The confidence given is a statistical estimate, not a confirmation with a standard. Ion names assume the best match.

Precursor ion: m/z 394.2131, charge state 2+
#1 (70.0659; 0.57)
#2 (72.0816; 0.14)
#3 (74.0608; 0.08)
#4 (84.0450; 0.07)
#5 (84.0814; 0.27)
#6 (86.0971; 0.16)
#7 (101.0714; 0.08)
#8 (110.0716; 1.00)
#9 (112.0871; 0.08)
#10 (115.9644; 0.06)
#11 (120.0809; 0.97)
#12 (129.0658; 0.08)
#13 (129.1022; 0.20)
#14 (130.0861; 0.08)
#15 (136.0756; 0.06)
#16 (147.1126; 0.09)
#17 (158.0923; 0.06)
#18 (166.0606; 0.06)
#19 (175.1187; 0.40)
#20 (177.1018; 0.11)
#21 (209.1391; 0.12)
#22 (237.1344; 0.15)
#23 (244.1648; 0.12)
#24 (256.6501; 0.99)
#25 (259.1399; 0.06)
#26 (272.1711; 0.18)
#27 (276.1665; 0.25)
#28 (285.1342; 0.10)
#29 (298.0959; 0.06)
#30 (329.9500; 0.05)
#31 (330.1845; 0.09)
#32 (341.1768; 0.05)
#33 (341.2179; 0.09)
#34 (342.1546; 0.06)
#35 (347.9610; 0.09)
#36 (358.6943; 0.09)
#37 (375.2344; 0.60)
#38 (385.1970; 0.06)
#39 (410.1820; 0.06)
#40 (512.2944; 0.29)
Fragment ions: 175.12: y1 | 276.17: y2 | 375.23: y3 | 512.29: y4 | 256.65: y4++ | 330.18: y5++ | 358.69: y6++ | 129.07: b2 | 158.09: y1-NH3 | 259.14: y2-NH3 | 101.07: a2 | 209.14: internal HV-CO | 237.13: internal HV | 285.13: internal FH | 342.15: internal GFH | 72.08: V immonium | 74.06: T immonium | 110.07: H immonium | 112.09: R-NH3 immonium | 120.08: F immonium
Hits:
1. AGFHVTR [0.99]
Monoisotopic mass: 786.4137 Da
Backbone bonds with an ion: 6 of 6
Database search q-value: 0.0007
Protein match: Fibrillin-1 (FBN1, P35555)
Residues: 559-565
Specificity: one end was not made by the enzyme
Order not shown by the fragments: none

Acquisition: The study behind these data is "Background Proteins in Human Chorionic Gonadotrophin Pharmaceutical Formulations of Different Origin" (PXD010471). The specimen is from Homo sapiens. Formulations dissolved in 50 mM TEAB, reduced with DTT, alkylated with iodoacetamide, trypsin-digested overnight; LC-MS/MS on a Q Exactive. The digestion used trypsin. Mass spectrometer: Q Exactive. Fragmentation method: HCD.